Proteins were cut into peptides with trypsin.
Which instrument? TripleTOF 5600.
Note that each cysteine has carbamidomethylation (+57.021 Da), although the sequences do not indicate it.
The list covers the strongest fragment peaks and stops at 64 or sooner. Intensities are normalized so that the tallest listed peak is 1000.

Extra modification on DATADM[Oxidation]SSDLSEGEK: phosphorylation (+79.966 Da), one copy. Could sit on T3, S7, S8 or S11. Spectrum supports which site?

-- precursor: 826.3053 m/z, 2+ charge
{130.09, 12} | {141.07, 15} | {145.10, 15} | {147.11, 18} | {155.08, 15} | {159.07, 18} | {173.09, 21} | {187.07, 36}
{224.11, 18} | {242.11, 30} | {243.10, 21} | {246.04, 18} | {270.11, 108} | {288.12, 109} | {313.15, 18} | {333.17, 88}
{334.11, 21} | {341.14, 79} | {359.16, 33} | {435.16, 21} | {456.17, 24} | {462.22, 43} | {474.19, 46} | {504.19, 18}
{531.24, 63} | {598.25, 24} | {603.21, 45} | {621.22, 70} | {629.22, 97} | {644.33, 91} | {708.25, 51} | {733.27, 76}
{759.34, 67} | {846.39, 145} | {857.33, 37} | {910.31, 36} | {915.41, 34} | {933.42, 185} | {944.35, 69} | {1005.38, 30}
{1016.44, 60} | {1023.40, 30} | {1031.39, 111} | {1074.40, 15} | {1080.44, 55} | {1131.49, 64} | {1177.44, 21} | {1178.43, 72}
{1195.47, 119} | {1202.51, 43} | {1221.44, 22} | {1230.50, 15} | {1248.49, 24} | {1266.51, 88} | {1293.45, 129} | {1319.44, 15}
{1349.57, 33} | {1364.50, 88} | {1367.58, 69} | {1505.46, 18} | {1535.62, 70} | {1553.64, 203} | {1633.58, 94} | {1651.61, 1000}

The signal assigned to y5+ at 629.22, y7+ at 857.33 and b9+ at 910.31 is compatible with S11 and not with S8. Putting the modification on S11 matches y5+ at 629.22, b7+ at 708.25 and y8+ at 944.35; putting it on S7 does not. The modification must be on S11, not on T3, to fit b3+ at 288.12, y9+ at 1031.39 and y11+ at 1293.45. The site is S11: DATADM[Oxidation]SSDLS[Phospho]EGEK.

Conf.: confident, 99%
Assigned peaks: {"y1-NH3+": 130.09, "AT-CO internal": 145.10, "y1+": 147.11, "AT-H2O internal": 155.08, "a2+": 159.07, "AT internal": 173.09, "b2+": 187.07, "b3-H2O+": 270.11, "b3+": 288.12, "y3+": 333.17, "ADM[Oxidation] internal": 334.11, "b4-H2O+": 341.14, "b4+": 359.16, "TADM[Oxidation] internal": 435.16, "b5-H2O+": 456.17, "y4+": 462.22, "b5+": 474.19, "y5-H3PO4+": 531.24, "y11-H3PO4++": 598.25, "b6-H2O+": 603.21, "b6+": 621.22, "y5+": 629.22, "y6-H3PO4+": 644.33, "b7+": 708.25, "y13++": 733.27, "y7-H3PO4+": 759.34, "y8-H3PO4+": 846.39, "y7+": 857.33, "b9+": 910.31, "y9-H3PO4+": 933.42, "y8+": 944.35, "b10-H2O+": 1005.38, "b10+": 1023.40, "y9+": 1031.39, "y10-H3PO4+": 1080.44, "y10+": 1178.43, "y11-H3PO4+": 1195.47, "b12-H3PO4+": 1221.44, "y12-H3PO4+": 1266.51, "y11+": 1293.45, "b12+": 1319.44, "y12+": 1364.50, "y13-H3PO4+": 1367.58, "parent+": 1651.61}